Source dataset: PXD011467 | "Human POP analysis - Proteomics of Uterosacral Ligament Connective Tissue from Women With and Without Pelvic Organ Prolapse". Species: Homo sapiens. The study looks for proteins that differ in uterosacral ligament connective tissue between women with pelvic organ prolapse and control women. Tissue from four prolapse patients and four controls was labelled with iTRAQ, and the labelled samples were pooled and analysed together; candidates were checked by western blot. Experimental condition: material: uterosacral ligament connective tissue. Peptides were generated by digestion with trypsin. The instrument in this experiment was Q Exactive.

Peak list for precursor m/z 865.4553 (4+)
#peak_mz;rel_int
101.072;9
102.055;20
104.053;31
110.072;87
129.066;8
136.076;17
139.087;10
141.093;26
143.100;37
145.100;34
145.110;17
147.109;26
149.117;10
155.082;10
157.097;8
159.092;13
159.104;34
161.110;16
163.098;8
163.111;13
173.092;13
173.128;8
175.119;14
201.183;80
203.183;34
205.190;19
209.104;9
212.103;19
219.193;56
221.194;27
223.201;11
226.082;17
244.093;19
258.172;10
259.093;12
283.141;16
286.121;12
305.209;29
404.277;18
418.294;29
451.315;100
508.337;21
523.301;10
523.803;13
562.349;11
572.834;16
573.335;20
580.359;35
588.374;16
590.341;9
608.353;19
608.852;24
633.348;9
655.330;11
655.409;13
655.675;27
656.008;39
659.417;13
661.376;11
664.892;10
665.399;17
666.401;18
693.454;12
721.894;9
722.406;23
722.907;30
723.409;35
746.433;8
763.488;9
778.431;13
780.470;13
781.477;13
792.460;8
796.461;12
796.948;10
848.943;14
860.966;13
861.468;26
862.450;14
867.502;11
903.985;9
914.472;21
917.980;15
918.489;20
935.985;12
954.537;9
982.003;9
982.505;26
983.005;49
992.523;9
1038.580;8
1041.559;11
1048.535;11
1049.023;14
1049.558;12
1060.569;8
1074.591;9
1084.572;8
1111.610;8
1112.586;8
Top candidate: (+304.21)-SM(+15.99)GGK(+304.21)EDLIWELLNQAQEHFGK(+304.21)
Probability correct: 90%
Also possible: n/a
Modifications: an iTRAQ 8-plex tag on the N-terminus, oxidation on M2, an iTRAQ 8-plex tag on K5 and an iTRAQ 8-plex tag on K22
Elemental formula: C133[13C]21H244N39[15N]3O45S
Monoisotopic mass: 3457.8432 Da
Backbone bonds with an ion: 9 of 21
From protein: Serotransferrin (TF, P02787)
Location: 274-295
Neutral mass: 3457.792 Da
Residues whose order the peaks leave open: S1-L8, W10-E11, L13-A16, Q17-E18
Annotated peaks: y1 451.315, y2 508.337, y3 655.409, y4 792.460, y6 1049.558, b8 2+ 721.894, b9 2+ 778.431, b11 2+ 935.985, b12 2+ 992.523, b10-H2O 2+ 862.450, p-H2O 4+ 860.966, imm(Q) 101.072, imm(E) 102.055, imm(M) 104.053, imm(H) 110.072, imm(W) 159.092, intact tag 305.209